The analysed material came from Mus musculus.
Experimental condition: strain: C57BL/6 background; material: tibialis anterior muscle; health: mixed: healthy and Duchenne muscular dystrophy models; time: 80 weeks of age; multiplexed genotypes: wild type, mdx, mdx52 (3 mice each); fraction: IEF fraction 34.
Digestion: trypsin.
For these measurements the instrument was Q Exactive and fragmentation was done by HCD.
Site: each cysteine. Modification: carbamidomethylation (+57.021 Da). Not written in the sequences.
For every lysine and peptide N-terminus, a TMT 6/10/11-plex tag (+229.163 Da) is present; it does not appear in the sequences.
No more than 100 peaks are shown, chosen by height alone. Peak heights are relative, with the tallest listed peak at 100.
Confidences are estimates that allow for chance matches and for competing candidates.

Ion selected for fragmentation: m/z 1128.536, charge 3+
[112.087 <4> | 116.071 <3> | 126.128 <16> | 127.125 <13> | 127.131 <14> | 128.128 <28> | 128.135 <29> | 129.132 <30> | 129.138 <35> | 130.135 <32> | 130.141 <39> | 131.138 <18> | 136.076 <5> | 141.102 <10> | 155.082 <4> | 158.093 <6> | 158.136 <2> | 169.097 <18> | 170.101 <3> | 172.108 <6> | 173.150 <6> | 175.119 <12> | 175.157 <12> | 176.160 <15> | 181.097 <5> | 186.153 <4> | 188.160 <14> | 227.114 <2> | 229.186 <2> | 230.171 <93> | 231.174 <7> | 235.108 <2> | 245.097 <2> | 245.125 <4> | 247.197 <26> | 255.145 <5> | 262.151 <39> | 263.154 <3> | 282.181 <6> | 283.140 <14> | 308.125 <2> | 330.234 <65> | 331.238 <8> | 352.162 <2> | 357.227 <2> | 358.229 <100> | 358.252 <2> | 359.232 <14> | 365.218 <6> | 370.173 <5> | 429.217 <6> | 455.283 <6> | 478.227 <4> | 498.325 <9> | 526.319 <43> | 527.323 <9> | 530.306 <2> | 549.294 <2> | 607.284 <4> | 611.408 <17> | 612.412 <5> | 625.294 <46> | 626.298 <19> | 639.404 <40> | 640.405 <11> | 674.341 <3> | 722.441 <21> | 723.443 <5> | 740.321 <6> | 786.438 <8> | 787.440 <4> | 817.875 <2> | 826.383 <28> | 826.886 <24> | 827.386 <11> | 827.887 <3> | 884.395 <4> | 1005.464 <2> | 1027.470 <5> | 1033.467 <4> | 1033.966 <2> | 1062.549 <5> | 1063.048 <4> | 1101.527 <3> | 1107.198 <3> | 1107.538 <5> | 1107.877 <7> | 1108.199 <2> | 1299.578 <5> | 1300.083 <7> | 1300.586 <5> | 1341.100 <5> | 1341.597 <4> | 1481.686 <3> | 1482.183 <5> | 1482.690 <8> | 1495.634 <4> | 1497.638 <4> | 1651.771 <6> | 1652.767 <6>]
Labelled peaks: y1 +R 175.12, y2 +S 262.15, y4 +SE 478.23, y5 +F 625.29, y6 +D 740.32, y7++ +K 549.29, y9++ +SY 674.34, y12 +GSC 1651.77, y12++ 826.38, y16++ 1033.47, y21++ 1299.58, b1 +Q 358.23, b2 +P 455.28, b3 +A 526.32, b4 +I 639.40, b5 +M(+15.99) 786.44, y1-NH3 158.09, y2-NH3 245.13, y5-H2O 607.28, y12-NH3++ 817.88, b5-CH4SO 722.44, a1 330.23, a3 498.33, a4 611.41, parent-CH4SO+++ 1107.20, internal PA-CO 141.10, internal PG 155.08, internal PA 169.10, internal FS 235.11, internal M(+15.99)P 245.10, internal PAI 282.18, internal PGQ 283.14, internal SYG 308.13, internal PGQS 370.17, internal PAIM(+15.99) 429.22, imm(R-NH3) 112.09, imm(Y) 136.08, cleaved tag 230.17, tag reporter 126.13, tag reporter 127.13, tag reporter 127.13, tag reporter 128.13, tag reporter 128.14, tag reporter 129.13, tag reporter 129.14, tag reporter 130.14, tag reporter 130.14, tag reporter 131.14, internal PA 13C 170.10, cleaved tag 13C 231.17, y2 13C 263.15, a1 13C 331.24, b1 13C 359.23, b3 13C 527.32, a4 13C 612.41, y5 13C 626.30, b4 13C 640.41, b5-CH4SO 13C 723.44, b5 13C 787.44, y12++ 13C 826.89, y12++ 13C2 827.39, y12++ 13C3 827.89, y16++ 13C 1033.97, parent-CH4SO+++ 13C 1107.54, parent-CH4SO+++ 13C2 1107.88, y21++ 13C 1300.08, y21++ 13C2 1300.59, y12 13C 1652.77
Call: QPAIM(+15.99)PGQSYGLEDGSCSYKDFSESR
Certainty: 99%
Close rivals: none close
Molecular formula: C139[13C]8H225N35[15N]2O50S2 | Explained intensity: 86% | Cleavages seen: 14 of 25 | Taxon: Mus musculus | Measured neutral mass: 3382.586 Da